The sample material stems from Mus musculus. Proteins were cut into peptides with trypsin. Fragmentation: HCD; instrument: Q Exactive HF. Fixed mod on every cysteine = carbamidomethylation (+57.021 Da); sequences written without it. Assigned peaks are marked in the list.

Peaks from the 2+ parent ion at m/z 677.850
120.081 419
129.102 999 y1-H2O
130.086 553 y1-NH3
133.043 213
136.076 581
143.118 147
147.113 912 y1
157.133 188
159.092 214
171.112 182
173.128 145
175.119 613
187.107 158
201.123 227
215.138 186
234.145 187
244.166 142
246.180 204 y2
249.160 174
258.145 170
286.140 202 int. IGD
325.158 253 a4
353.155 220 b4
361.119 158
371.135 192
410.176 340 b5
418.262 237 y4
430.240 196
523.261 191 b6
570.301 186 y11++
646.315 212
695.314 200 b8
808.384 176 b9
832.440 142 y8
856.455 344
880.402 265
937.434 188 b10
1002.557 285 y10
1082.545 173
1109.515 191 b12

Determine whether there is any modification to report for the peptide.
None.

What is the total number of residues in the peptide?
Residues: 14.

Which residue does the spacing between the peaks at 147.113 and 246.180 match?
The gap amounts to 99.067; the matching residue is valine (V) at residue mass 99.068.

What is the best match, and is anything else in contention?
SGAHGIGDIETAVK (high)

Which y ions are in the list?
y1, y2, y4, y8, y10 and y11.